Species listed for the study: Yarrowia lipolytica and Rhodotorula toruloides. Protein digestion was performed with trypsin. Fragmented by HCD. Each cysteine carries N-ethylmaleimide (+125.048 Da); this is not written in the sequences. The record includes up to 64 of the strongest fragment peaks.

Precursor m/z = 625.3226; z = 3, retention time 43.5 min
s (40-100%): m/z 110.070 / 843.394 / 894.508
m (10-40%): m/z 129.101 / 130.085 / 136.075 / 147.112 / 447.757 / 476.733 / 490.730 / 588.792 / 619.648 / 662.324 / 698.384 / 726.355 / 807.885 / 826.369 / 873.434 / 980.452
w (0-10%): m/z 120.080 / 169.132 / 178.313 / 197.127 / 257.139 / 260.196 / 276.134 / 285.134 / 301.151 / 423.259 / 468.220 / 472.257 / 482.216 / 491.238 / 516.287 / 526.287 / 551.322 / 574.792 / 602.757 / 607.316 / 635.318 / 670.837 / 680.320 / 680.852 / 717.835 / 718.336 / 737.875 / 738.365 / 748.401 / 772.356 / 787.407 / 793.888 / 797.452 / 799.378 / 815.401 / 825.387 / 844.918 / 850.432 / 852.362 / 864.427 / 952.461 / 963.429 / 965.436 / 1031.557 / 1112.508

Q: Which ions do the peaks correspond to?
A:
- 110.070: Imm-H
- 120.080: Imm-F
- 129.101: y1-H2O
- 130.085: y1-NH3
- 136.075: Imm-Y
- 147.112: y1
- 169.132: PV-CO internal
- 197.127: PV internal
- 260.196: y2
- 276.134: FQ internal
- 301.151: b3
- 423.259: y3
- 447.757: y7^2+
- 472.257: PVFQ internal
- 482.216: b10-NH3^2+
- 490.730: b10^2+
- 516.287: y8^2+
- 551.322: y4
- 588.792: b12^2+
- 619.648: parent-NH3^3+
- 635.318: PVFQY internal
- 662.324: b13^2+
- 680.852: y12^2+
- 698.384: y5
- 717.835: b14-NH3^2+
- 718.336: b14-NH3^2+ 13C
- 726.355: b14^2+
- 737.875: y13^2+
- 748.401: PVFQYL internal
- 772.356: b8
- 787.407: y14^2+
- 797.452: y6
- 799.378: b15-NH3^2+
- 807.885: b15^2+
- 815.401: a9
- 825.387: b9-H2O
- 826.369: b9-NH3
- 843.394: b9
- 844.918: y15^2+
- 864.427: b16^2+
- 873.434: y16^2+
- 894.508: y7
- 952.461: a10
- 963.429: b10-NH3
- 980.452: b10
- 1031.557: y8

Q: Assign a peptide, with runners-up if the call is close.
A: KGDVNGSNAHPVFQYLK (prob. 99%)

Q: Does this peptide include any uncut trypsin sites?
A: Total missed: 1 (after K1).

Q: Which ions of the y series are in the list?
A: y1, y2, y3, y4, y5, y6, y7, y8, y12, y13, y14, y15 and y16.